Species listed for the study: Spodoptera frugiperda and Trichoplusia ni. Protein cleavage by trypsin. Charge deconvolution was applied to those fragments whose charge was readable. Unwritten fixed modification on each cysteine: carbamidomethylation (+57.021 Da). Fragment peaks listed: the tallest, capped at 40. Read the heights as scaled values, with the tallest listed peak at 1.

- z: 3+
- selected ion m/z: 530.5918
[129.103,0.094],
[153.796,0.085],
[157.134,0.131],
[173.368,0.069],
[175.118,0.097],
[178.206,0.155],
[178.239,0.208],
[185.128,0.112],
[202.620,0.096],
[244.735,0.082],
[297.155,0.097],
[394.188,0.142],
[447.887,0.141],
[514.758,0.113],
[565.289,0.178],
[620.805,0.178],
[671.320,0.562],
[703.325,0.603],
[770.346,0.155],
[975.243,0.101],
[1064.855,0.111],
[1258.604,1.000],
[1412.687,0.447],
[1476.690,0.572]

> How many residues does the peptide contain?
13 amino acid residues.

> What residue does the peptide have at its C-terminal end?
The residue is arginine (R).

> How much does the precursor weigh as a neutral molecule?
The m/z less the proton mass (1.00728), all multiplied by 3, is 1588.754 Da.

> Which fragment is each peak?
175.12 -> y1, 394.19 -> y6++, 514.76 -> y8++, 565.29 -> y9++, 1258.60 -> y10, 703.33 -> y11++, 1476.69 -> y12, 185.13 -> b2, 770.35 -> y6-NH3, 620.81 -> y10-H2O++, 671.32 -> y11-CH4SO++, 157.13 -> a2

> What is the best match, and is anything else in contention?
LAM[Oxidation]ETLQPEDRDR
P(correct): 99%

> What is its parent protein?
Contactin (LOC113500766, A0A7E5WB93, Trichoplusia ni), residues 612 to 624.

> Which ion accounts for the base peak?
m/z 1258.604: y10, the last 10 residues (ETLQPEDRDR), charge 1+.

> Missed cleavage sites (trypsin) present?
Uncut after R11; total 1.

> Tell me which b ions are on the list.
b2.